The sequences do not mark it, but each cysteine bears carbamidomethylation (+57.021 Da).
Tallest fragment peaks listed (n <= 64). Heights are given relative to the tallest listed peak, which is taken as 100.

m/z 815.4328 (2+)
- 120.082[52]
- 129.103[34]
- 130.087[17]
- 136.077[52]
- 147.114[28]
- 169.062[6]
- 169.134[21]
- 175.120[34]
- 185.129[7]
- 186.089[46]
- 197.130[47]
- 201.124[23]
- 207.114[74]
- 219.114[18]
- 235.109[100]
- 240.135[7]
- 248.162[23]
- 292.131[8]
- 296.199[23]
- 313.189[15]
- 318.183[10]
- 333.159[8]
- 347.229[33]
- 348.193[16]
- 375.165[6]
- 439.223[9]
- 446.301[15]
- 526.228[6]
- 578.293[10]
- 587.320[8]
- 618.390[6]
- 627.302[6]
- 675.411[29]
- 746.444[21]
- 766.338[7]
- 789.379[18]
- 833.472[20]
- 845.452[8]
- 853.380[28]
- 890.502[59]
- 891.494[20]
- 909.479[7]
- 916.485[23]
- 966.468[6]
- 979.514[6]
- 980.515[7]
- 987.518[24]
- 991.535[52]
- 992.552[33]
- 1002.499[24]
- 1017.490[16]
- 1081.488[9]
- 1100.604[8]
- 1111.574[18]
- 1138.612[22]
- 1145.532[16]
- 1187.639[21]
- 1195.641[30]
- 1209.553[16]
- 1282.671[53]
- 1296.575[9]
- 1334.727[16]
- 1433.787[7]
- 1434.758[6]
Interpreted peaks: 147.114 y1; 248.162 y2; 347.229 y3; 446.301 y4; 618.390 y6; 675.411 y7; 746.444 y8; 833.472 y9; 890.502 y10; 991.535 y11; 1138.612 y12; 1195.641 y13; 1282.671 y14; 235.109 b2; 348.193 b3; 129.103 y1-H2O; 130.087 y1-NH3; 207.114 a2; 201.124 IS internal; 292.131 SGF internal; 120.082 imm(F); 136.077 imm(Y)
Interpretation: AYISGFTGSAGTAVVTK
Confidence: almost certain, 99%
Elemental formula: C73H116N18O24
Matched intensity: 55%
Measured neutral mass: 1628.851 Da
Order not shown by the fragments: A1-Y2, T12-A13

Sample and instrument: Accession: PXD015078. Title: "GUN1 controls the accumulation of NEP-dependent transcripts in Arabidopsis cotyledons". The sample comes from Arabidopsis thaliana. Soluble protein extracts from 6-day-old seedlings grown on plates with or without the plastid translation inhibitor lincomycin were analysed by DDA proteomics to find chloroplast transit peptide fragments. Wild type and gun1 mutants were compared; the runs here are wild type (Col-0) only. Experimental condition: strain: Col-0; genotype: wild type; material: seedlings (cotyledons); treatment: none (no lincomycin); time: 6 days after sowing; extract: soluble protein fraction. The enzyme used for digestion was trypsin. Acquisition instrument: Q Exactive.